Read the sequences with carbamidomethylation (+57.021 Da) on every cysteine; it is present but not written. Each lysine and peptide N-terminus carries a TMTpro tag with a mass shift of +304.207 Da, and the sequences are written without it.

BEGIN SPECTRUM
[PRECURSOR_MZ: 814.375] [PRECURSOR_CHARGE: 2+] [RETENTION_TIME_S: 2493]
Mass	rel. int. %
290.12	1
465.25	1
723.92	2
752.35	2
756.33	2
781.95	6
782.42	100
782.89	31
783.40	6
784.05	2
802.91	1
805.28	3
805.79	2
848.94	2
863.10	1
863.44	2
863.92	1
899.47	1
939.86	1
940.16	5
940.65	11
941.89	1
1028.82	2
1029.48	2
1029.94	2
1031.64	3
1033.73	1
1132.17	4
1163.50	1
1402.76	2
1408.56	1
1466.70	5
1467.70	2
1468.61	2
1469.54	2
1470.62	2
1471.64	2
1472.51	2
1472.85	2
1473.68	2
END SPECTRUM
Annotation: {"805.28": "prec-H2O^2+"}
First choice: CCMGM[Oxidation]CGK
Estimated probability: 85%
Chemical formula: C51[13C]14H112N14[15N]4O19S5
Monoisotopic mass: 1626.7306 Da
Share of listed intensity explained: 1%
Bonds covered: 0 of 7
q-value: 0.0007
Neutral mass: 1626.735 Da
Order not fixed by the main ion series: C1-K8

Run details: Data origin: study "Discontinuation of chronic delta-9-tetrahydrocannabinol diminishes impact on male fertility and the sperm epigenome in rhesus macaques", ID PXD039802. In terms of species, the sample is from Macaca mulatta. Conditions of this sample: run type: fraction series; material: seminal fluid; mixed conditions: pre-THC, moderate THC, heavy THC and post-discontinuation samples plus pooled reference. The proteins had been digested by trypsin. MS/MS acquired on Orbitrap Fusion. Fragments were measured at unit resolution, so match them within 0.5 m/z.